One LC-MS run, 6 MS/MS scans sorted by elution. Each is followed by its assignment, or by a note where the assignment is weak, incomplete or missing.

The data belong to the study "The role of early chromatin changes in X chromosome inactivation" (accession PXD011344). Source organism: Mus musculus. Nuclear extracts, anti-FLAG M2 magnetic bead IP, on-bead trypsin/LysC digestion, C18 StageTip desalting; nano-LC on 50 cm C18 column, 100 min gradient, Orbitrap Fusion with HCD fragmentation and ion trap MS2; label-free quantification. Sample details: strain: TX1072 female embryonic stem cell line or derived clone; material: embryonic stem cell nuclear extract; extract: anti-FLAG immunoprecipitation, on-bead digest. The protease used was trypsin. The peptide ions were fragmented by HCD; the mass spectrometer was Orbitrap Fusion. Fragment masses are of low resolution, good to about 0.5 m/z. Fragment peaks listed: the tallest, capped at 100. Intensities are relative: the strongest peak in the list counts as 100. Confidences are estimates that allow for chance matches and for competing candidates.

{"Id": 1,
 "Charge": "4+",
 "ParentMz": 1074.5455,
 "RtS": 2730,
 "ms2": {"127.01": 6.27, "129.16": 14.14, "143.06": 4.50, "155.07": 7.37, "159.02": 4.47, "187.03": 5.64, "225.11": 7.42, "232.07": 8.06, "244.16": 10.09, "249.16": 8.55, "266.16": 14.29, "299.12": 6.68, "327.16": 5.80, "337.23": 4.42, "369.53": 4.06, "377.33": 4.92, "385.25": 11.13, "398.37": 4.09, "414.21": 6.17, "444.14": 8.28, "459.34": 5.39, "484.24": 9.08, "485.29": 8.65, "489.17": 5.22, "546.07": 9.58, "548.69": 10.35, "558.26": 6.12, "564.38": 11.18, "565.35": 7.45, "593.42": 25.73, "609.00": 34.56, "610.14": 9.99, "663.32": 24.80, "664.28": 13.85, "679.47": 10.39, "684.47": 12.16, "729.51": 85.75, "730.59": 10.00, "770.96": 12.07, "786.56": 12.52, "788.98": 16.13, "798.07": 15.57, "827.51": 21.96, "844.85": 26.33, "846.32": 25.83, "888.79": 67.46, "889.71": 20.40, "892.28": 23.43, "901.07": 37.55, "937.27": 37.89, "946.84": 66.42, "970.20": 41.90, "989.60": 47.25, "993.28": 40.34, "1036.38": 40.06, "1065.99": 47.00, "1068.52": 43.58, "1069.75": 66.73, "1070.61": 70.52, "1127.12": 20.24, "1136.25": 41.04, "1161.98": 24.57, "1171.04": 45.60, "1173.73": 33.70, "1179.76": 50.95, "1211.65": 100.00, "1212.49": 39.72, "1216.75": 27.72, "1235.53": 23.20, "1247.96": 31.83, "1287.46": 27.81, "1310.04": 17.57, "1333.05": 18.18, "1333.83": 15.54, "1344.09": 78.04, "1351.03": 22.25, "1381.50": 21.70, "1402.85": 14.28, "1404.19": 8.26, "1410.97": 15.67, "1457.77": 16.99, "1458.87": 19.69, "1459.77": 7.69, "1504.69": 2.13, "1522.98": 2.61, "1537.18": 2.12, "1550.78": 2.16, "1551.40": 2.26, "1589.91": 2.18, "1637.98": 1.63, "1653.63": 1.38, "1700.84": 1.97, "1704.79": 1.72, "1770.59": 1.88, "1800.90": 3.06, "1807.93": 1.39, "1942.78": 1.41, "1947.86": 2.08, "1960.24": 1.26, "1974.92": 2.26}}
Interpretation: HQGLQVPHAQSWGNLFHSPSHPSAVHPGSPPSSNLHVPLR isolated at M+1
Est. probability: 90%
Precursor neutral mass: 4294.153 Da (M+1 peak)
Peak assignments:
m/z 159.02: imm(W)
m/z 249.16: b2-NH3
m/z 266.16: b2
m/z 385.25: y3
m/z 484.24: y4
m/z 548.69: b10++
m/z 564.38: b5
m/z 609.00: y11++
m/z 663.32: b6
m/z 664.28: b6 isotope
m/z 729.51: y14++
m/z 770.96: b14++
m/z 786.56: y23+++
m/z 798.07: y15++
m/z 827.51: b15++
m/z 901.07: b16++ or b25+++
m/z 946.84: b26+++
m/z 1069.75: p-H2O++++
m/z 1173.73: b21++
m/z 1211.65: y34+++
m/z 1216.75: y11
m/z 1247.96: y24++
m/z 1344.09: y38+++
m/z 1351.03: b25++
m/z 1457.77: y14
m/z 1458.87: b27-H2O++
m/z 1800.90: b16

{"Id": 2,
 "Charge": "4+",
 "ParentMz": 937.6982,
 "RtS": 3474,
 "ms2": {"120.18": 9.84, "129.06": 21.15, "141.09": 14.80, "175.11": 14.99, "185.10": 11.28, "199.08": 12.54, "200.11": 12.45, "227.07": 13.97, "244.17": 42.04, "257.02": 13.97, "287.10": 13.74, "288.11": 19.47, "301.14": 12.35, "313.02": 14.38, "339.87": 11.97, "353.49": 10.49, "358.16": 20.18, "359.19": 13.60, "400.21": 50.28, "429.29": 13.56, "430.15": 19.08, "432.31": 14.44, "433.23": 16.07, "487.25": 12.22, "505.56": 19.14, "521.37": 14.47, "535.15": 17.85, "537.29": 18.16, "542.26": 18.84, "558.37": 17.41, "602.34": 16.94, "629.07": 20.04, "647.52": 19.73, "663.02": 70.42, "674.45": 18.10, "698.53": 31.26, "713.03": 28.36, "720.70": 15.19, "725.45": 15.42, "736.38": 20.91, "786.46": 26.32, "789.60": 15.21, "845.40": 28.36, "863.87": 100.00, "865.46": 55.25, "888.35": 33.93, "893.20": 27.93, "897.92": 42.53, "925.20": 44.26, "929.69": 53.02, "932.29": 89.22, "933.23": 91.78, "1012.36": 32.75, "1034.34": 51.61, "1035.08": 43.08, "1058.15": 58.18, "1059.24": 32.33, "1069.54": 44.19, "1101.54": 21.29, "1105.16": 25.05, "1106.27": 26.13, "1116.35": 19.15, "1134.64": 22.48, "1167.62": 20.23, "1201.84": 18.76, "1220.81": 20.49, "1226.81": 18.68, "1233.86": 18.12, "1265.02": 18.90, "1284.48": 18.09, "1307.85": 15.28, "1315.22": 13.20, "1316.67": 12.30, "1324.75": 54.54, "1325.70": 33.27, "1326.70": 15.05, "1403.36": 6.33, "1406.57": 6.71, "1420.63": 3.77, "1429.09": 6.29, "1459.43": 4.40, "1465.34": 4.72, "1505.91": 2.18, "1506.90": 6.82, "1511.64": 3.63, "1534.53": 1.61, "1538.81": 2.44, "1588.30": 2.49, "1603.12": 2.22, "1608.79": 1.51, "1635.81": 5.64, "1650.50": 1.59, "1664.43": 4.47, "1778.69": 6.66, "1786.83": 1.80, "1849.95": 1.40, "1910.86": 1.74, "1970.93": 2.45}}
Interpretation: AAFGTQASDSGSTDSLQEKPMEIAPSAGFGGTLHPGAR isolated at M+1
Est. probability: 85%
Not ruled out: AAFGTQASDSGSTDSLQ[Deamidated]EKPMEIAPSAGFGGTLHPGAR - 5%
Deamidation and a 13C precursor both add about 1 Da.
Precursor neutral mass: 3746.764 Da (M+1 peak)
Peak assignments, taking the likeliest candidate:
m/z 120.18: imm(F)
m/z 175.11: y1
m/z 400.21: y4
m/z 430.15: b5-H2O
m/z 433.23: y9++
m/z 537.29: y5
m/z 663.02: y14++
m/z 698.53: y15++
m/z 865.46: y9
m/z 1012.36: y10
m/z 1034.34: y31+++
m/z 1058.15: y32+++
m/z 1069.54: y11
m/z 1167.62: b23-H2O++
m/z 1324.75: y14
m/z 1325.70: y14 isotope
m/z 1406.57: y28++

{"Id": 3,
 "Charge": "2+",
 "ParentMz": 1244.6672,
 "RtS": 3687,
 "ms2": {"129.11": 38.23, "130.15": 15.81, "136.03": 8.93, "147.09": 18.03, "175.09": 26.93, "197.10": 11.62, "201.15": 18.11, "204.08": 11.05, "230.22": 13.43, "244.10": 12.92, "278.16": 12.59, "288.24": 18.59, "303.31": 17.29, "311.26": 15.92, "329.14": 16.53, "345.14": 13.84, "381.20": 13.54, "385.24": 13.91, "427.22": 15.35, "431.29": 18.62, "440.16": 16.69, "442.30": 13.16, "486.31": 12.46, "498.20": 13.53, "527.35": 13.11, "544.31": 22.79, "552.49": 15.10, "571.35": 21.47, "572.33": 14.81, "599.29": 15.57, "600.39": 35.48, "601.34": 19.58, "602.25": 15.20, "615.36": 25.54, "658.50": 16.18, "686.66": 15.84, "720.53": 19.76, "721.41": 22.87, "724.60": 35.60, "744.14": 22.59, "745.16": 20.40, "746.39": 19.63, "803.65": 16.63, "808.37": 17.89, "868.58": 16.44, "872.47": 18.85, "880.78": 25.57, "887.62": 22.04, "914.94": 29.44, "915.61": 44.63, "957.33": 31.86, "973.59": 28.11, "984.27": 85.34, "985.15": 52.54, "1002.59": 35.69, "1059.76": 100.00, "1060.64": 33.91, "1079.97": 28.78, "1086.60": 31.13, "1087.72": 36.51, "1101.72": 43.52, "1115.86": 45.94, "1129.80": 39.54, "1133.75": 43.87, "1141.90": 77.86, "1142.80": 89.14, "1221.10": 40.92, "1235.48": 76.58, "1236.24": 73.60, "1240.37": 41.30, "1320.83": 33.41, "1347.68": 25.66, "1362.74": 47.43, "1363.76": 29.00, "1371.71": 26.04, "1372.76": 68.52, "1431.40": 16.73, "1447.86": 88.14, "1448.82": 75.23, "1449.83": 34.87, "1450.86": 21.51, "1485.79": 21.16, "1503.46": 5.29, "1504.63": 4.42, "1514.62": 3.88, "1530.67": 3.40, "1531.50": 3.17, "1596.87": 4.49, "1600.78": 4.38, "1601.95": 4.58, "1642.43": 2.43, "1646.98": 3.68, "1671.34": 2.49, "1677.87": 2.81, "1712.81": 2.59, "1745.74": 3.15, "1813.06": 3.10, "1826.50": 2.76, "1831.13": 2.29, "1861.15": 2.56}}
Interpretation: TKVIESTQDLGNDLAGVMALQRK isolated at M+1
Est. probability: 99%
Precursor neutral mass: 2487.320 Da (M+1 peak)
Peak assignments:
m/z 129.11: y1-H2O
m/z 147.09: y1
m/z 230.22: b2
m/z 303.31: y2
m/z 311.26: b3-H2O
m/z 329.14: b3
m/z 431.29: y3
m/z 442.30: b4
m/z 527.35: y4-NH3
m/z 544.31: y4
m/z 571.35: b5
m/z 615.36: y5
m/z 658.50: b6
m/z 887.62: b8
m/z 915.61: y17++
m/z 973.59: y9
m/z 1002.59: b9
m/z 1086.60: y10
m/z 1087.72: a10
m/z 1115.86: b10
m/z 1129.80: y21++
m/z 1235.48: p-H2O++
m/z 1372.76: y13
m/z 1485.79: y14
m/z 1514.62: b14
m/z 1600.78: y15
m/z 1601.95: y15 isotope
m/z 1813.06: y17-NH3

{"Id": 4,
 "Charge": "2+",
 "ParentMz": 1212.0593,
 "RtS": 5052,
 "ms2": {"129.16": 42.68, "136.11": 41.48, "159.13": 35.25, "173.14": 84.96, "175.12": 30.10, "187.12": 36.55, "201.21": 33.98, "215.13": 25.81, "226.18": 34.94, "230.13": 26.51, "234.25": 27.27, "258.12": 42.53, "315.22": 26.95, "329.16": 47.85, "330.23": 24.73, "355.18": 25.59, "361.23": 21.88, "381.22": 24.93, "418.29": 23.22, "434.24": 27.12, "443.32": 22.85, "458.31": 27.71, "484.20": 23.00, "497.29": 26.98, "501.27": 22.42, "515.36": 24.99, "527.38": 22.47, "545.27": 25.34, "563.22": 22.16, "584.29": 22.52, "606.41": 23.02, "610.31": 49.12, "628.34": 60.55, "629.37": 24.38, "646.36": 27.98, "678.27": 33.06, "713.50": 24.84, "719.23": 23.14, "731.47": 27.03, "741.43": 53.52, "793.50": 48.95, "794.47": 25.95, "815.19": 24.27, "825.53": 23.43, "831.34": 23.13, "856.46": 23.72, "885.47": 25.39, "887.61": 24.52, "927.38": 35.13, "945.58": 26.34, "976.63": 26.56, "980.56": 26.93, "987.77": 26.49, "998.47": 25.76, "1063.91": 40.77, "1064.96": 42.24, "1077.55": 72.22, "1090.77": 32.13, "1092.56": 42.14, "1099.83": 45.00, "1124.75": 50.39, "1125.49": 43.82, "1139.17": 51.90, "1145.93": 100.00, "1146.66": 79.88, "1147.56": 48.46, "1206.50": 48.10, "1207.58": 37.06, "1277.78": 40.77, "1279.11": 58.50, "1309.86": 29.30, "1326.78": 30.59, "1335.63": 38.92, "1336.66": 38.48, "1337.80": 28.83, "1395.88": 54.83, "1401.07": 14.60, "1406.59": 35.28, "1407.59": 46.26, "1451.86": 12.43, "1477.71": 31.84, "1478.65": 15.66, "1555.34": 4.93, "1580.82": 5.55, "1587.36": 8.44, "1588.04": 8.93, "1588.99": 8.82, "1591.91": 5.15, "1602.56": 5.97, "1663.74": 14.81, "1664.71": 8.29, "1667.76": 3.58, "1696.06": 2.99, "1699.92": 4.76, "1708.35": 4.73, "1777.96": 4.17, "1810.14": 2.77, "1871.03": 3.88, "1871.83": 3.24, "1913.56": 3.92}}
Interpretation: TITGSWLWAAEEGNIDDETGEK isolated at M+1
Est. probability: 99%
Precursor neutral mass: 2422.104 Da (M+1 peak)
Peak assignments:
m/z 129.16: y1-H2O
m/z 159.13: imm(W)
m/z 187.12: a2
m/z 215.13: b2
m/z 315.22: y3-H2O
m/z 355.18: b4-H2O
m/z 434.24: y4
m/z 545.27: y5-H2O
m/z 563.22: y5
m/z 628.34: b6-H2O
m/z 629.37: b6-H2O isotope
m/z 646.36: b6
m/z 678.27: y6
m/z 731.47: a7
m/z 741.43: b7-H2O
m/z 793.50: y7
m/z 794.47: y7 isotope
m/z 927.38: b8-H2O
m/z 945.58: b8
m/z 998.47: b9-H2O
m/z 1077.55: y10
m/z 1206.50: y11
m/z 1207.58: y11 isotope
m/z 1335.63: y12
m/z 1336.66: y12 isotope
m/z 1406.59: y13
m/z 1477.71: y14
m/z 1478.65: y14 isotope
m/z 1663.74: y15
m/z 1664.71: y15 isotope

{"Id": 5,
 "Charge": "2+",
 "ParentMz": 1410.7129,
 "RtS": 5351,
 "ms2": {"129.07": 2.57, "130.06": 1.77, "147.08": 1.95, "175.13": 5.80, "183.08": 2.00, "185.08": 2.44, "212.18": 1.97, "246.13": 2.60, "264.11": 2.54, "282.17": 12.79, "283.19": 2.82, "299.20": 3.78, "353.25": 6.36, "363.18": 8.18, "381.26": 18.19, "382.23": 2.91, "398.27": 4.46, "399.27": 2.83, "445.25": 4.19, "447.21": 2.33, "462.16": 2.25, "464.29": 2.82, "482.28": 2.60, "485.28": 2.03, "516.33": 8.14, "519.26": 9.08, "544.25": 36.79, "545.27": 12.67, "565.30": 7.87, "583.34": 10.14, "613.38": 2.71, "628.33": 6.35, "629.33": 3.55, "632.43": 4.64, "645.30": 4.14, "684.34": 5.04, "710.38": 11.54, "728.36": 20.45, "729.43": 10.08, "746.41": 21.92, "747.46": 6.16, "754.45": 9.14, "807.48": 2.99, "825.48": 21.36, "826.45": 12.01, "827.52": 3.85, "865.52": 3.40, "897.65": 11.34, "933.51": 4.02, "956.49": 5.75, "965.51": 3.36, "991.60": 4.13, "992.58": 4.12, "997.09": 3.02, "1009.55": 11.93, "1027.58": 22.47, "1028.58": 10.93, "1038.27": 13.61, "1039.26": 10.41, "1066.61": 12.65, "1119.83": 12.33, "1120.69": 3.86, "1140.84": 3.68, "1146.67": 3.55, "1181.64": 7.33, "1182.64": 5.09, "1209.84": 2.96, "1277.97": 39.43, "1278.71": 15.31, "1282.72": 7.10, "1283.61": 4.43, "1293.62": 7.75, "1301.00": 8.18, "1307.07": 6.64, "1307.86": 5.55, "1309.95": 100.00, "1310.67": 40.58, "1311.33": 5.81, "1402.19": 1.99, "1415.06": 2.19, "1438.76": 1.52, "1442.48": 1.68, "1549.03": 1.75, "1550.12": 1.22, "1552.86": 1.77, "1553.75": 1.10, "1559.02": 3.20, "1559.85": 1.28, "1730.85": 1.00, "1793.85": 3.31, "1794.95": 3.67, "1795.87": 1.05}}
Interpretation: TTPPSVYPLAPGSAAQTN[Deamidated]SM[Oxidation]VTLGCLVK
Est. probability: 95%
Precursor mass error: +1.0 ppm; Precursor neutral mass: 2819.411 Da
Peak assignments:
m/z 129.07: y1-H2O
m/z 147.08: y1
m/z 175.13: a2
m/z 185.08: b2-H2O
m/z 246.13: y2
m/z 282.17: b3-H2O
m/z 445.25: y4-NH3
m/z 462.16: y4
m/z 519.26: y5
m/z 565.30: b6-H2O
m/z 583.34: b6
m/z 632.43: y6
m/z 728.36: b7-H2O
m/z 729.43: b7-H2O isotope
m/z 746.41: b7
m/z 747.46: b7 isotope
m/z 825.48: b8-H2O
m/z 826.45: b8-H2O isotope
m/z 897.65: y18++
m/z 956.49: b9
m/z 1009.55: b10-H2O
m/z 1027.58: b10
m/z 1028.58: b10 isotope
m/z 1038.27: y21++
m/z 1066.61: y10
m/z 1119.83: y22++
m/z 1282.72: y12
m/z 1283.61: y12 isotope
m/z 1309.95: y26++
m/z 1793.85: y18
m/z 1794.95: y18 isotope

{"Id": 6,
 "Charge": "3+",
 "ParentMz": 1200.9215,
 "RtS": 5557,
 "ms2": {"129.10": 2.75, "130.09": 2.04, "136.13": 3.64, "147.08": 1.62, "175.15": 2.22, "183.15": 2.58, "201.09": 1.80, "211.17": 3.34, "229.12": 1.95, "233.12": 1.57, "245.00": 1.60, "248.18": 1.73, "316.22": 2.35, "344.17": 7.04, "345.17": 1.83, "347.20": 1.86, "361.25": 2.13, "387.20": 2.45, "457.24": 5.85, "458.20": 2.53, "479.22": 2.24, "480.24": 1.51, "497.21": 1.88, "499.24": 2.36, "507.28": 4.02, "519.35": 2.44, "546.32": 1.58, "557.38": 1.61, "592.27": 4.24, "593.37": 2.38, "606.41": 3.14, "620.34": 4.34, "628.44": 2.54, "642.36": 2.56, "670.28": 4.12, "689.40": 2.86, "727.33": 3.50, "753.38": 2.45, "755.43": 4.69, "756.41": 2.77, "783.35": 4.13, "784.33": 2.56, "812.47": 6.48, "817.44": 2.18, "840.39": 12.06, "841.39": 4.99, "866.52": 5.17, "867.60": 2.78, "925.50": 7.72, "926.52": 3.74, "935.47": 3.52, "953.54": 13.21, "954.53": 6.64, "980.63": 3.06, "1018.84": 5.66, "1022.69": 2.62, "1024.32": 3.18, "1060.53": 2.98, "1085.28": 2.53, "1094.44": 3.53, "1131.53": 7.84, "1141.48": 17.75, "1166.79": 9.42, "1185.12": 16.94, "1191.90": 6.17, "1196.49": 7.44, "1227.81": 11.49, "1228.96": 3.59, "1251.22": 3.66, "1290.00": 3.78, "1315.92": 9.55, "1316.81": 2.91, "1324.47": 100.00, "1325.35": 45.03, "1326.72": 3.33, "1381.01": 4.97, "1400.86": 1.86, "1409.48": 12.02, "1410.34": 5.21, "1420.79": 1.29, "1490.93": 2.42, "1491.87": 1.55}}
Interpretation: LPMDYYGIPFAAPTALASRDGNLANNPYSGDVTK isolated at M+1
Est. probability: 75%
Not ruled out: LPMDYYGIPFAAPTALASRDGN[Deamidated]LANNPYSGDVTK - 10%
Precursor neutral mass: 3599.743 Da (M+1 peak)
Peak assignments, taking the likeliest candidate:
m/z 136.13: imm(Y)
m/z 183.15: a2
m/z 211.17: b2
m/z 248.18: y2
m/z 457.24: b4
m/z 519.35: y5
m/z 606.41: y6
m/z 620.34: b5
m/z 755.43: a6
m/z 783.35: b6
m/z 784.33: b6 isotope
m/z 812.47: a7
m/z 840.39: b7
m/z 841.39: b7 isotope
m/z 866.52: y8
m/z 867.60: y8 isotope
m/z 925.50: a8
m/z 935.47: b8-H2O
m/z 953.54: b8
m/z 954.53: b8 isotope
m/z 980.63: y9
m/z 1166.79: y23++
m/z 1315.92: y26-NH3++
m/z 1324.47: y26++
m/z 1409.48: y28++
m/z 1490.93: y29++